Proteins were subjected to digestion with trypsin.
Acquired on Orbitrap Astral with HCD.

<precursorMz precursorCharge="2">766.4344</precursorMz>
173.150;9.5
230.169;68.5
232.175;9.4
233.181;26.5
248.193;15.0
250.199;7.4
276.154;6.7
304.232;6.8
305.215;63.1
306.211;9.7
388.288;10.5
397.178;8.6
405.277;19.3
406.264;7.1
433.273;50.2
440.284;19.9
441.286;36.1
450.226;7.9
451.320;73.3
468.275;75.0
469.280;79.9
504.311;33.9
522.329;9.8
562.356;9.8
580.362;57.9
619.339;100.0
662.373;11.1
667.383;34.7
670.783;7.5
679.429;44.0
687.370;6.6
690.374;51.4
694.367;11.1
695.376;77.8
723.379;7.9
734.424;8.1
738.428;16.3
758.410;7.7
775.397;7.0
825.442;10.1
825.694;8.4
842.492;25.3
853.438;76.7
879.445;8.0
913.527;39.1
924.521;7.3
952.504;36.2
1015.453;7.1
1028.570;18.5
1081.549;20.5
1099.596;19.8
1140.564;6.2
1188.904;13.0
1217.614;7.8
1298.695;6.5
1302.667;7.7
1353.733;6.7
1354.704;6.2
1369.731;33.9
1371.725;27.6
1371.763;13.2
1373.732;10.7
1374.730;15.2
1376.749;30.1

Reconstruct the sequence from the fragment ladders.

In neutral form, the 2+ precursor at m/z 766.4344 has a mass of 1530.854 Da.

y ladder, starting at 19.018 for water plus a proton, read from the C-terminus:
y1 451.320: +432.302 = K(+304.21)
y2 580.362: +129.042 = E
y3 679.429: +99.067 = V
y4 842.492: +163.063 = Y
y5 913.527: +71.035 = A
y? 1099.596: +186.069 = a gap (could be W, or A + D, or E + G, in either order)
Going from the last y ion to the whole peptide (MH+): 432.27 = Q with the terminal +304.21

Start at 1.007 (a proton) and follow the b series from the N-terminus:
b1 433.273: +432.266 = Q with the terminal +304.21
b2 504.311: +71.038 = A
b3 619.339: +115.028 = D
b4 690.374: +71.035 = A
b5 853.438: +163.064 = Y
b6 952.504: +99.066 = V
b7 1081.549: +129.045 = E
Gap between the last b ion and the whole peptide (MH+, less water): 432.30 = K(+304.21)

Assigned peptide (+304.21)-QADAYVEK(+304.21), theoretical mass 1530.854 Da.

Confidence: confident, 99%
Peak assignments: 305.215 whole tag; 405.277 a1; 433.273 b1; 451.320 y1; 504.311 b2; 562.356 y2-H2O; 580.362 y2; 619.339 b3; 679.429 y3; 690.374 b4; 825.442 a5; 842.492 y4; 853.438 b5; 913.527 y5; 952.504 b6; 1081.549 b7; 1099.596 y7